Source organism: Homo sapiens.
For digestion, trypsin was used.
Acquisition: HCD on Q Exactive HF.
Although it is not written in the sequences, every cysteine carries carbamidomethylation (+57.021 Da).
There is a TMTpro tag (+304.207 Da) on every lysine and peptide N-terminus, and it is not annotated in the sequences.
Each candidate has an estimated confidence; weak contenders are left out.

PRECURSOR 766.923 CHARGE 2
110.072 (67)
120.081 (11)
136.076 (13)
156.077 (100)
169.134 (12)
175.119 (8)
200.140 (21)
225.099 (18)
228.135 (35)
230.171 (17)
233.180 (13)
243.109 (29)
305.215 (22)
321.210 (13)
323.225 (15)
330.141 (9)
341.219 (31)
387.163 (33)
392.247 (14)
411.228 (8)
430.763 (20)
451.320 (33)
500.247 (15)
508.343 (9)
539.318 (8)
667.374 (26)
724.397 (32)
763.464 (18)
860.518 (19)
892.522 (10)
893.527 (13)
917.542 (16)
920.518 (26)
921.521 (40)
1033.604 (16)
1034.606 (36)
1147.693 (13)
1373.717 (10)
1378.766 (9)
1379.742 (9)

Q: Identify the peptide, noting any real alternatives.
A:
  SFQGPVLIGSSH	0.99

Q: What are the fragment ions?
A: 156.077 (y_1), 110.072 (immonium H), 387.163 (y_4), 724.397 (b_4), 243.109 (y_2), 667.374 (b_3), 920.518 (b_6), 305.215 (whole tag), 225.099 (y_2-H2O), 1033.604 (b_7), 500.247 (y_5), 392.247 (b_1), 120.081 (immonium F), 892.522 (a_6), 330.141 (y_3), 539.318 (b_2)

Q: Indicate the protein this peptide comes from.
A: Succinate--CoA ligase [ADP-forming] subunit beta, mitochondrial (SUCLA2, Q9P2R7), residues 176 to 187.

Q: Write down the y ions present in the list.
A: y1, y2, y3, y4 and y5.

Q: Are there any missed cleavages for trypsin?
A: No.

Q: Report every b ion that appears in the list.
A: b1, b2, b3, b4, b6 and b7.